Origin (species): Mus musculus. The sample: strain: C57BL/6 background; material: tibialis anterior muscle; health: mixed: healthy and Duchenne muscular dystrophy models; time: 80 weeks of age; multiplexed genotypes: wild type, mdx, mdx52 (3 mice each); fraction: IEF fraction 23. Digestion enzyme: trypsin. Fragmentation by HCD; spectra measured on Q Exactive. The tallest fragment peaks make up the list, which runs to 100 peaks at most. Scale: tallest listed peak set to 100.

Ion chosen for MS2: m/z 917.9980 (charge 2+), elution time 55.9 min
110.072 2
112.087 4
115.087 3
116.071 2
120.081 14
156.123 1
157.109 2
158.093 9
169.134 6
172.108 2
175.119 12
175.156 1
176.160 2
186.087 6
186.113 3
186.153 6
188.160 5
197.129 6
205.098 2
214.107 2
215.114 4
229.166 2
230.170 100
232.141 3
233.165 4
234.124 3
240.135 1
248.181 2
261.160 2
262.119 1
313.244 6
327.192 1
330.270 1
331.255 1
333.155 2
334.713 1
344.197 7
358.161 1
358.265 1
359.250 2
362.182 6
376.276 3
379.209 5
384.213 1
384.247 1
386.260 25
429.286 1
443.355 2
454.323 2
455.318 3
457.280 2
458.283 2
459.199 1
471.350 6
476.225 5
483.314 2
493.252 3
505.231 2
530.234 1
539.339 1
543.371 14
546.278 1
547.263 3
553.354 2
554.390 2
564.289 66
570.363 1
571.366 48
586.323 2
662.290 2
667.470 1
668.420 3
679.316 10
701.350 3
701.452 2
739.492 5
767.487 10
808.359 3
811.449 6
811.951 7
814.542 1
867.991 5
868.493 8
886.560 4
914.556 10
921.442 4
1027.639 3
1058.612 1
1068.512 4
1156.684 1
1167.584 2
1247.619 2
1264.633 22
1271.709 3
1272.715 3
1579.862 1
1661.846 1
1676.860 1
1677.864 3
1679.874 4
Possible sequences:
1) (tmt)-IK(succ)PVFIEDANFGR | 90%
Mods: a TMT 6/10/11-plex tag on the N-terminus and succinylation on K2; Molecular formula: C82[13C]4H132N19[15N]O24; Precursor error: -0.7 ppm; Matched intensity: 74%; Backbone bonds with an ion: 11 of 12; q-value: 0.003; Precursor neutral mass: 1833.981 Da
Peak identities: 112.087 = imm. R-NH3, 120.081 = imm. F, 157.109 = y1-H2O, 158.093 = y1-NH3, 169.134 = int PV-CO, 175.119 = y1, 186.087 = int AN, 197.129 = int PV, 205.098 = int FG, 215.114 = y2-NH3, 230.170 = whole tag, 232.141 = y2, 233.165 = int FI-CO, 234.124 = int NF-CO, 261.160 = int FI, 262.119 = int NF, 333.155 = int ANF, 344.197 = int PVF, 358.161 = int IED, 362.182 = y3-NH3, 379.209 = y3, 457.280 = int PVFI, 476.225 = y4-NH3, 493.252 = y4, 505.231 = int FIED, 543.371 = a2, 547.263 = y5-NH3, 553.354 = b2-H2O, 564.289 = y5, 571.366 = b2, 586.323 = int PVFIE, 662.290 = y6-NH3, 668.420 = b3, 679.316 = y6, 701.350 = int PVFIED, 739.492 = a4, 767.487 = b4, 808.359 = y7, 886.560 = a5, 914.556 = b5, 921.442 = y8, 1027.639 = b6, 1068.512 = y9, 1156.684 = b7, 1167.584 = y10, 1264.633 = y11, 1271.709 = b8, 1272.715 = b8 iso1